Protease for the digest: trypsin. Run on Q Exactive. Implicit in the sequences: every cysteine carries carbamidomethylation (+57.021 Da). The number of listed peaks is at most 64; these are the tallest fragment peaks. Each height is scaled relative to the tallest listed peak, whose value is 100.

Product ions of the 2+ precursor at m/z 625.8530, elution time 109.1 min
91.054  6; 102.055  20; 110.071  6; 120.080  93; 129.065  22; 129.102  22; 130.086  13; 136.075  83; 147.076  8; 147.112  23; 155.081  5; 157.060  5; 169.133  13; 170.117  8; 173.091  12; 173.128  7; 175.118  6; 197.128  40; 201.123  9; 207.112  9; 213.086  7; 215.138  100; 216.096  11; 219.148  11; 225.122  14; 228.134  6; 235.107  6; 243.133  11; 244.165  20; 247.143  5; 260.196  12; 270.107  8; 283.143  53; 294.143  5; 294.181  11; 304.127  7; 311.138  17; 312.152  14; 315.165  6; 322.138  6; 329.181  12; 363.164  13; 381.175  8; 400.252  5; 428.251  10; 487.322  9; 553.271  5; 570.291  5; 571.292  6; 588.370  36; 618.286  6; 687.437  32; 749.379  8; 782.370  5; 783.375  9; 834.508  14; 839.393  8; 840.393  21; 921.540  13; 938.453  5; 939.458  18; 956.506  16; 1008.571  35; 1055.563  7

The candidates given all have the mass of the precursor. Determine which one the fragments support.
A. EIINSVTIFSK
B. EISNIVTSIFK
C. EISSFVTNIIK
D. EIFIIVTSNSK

Candidate C.

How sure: confident, 99%
Interpreted peaks: 147.11 y1 | 260.20 y2 | 487.32 y4 | 588.37 y5 | 687.44 y6 | 834.51 y7 | 921.54 y8 | 1008.57 y9 | 243.13 b2 | 129.10 y1-H2O | 130.09 y1-NH3 | 225.12 b2-H2O | 312.15 b3-H2O | 102.06 a1 | 215.14 a2 | 173.13 internal IS-CO | 201.12 internal IS | 207.11 internal SF-CO | 216.10 internal TN | 219.15 internal FV-CO | 228.13 internal NI | 235.11 internal SF | 247.14 internal FV | 304.13 internal SSF-H2O | 315.17 internal VTN | 322.14 internal SSF | 329.18 internal TNI | 428.25 internal VTNI | 120.08 imm F